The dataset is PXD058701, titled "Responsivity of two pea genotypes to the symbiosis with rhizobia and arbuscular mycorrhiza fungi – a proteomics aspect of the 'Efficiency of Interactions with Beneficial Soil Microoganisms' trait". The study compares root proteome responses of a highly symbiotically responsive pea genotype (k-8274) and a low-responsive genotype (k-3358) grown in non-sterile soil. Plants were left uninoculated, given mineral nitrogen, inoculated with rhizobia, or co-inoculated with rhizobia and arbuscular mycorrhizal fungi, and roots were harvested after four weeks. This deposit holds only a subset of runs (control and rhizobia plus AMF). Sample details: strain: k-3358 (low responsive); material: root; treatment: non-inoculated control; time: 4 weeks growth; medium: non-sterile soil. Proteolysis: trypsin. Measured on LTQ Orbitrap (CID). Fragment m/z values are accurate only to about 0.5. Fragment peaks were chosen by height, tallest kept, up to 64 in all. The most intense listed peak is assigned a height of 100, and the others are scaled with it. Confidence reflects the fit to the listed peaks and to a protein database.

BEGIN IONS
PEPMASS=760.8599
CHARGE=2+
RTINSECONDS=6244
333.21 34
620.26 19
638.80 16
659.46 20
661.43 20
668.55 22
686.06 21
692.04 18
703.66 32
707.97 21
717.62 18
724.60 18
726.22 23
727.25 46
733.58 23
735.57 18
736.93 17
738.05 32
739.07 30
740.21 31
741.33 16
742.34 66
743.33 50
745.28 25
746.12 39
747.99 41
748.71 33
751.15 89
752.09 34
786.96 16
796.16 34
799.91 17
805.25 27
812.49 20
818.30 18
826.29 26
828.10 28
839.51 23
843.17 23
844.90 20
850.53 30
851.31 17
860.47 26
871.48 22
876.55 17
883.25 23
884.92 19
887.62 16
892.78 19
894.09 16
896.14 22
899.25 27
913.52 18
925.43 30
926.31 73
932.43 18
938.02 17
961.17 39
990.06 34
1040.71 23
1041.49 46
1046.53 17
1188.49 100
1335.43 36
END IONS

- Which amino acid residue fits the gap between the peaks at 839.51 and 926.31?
  Gap 86.80: serine (S), residue mass 87.03.

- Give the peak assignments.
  [(839.51, "y7"), (926.31, "y8 +S"), (1041.49, "y9 +D"), (1188.49, "y10 +F"), (1335.43, "y11 +F"), (668.55, "y11^2"), (703.66, "y12^2 +A"), (333.21, "b3 +NAF")]

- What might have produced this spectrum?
  NAFFDSFETAMIK 0.99

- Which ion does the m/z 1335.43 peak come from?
  m/z 1335.43 is identified as y11, representing the last 11 residues (FFDSFETAMIK), charge 1+.

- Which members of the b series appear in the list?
  b3.

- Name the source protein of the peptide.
  Peroxidase (KIW84_014619, A0A9D5BNX6, Pisum sativum), residues 305 to 317 (not unique: other genes encoding it, 2).

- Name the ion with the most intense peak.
  What appears at m/z 1188.49 is y10, namely the last 10 residues (FDSFETAMIK), charge 1+.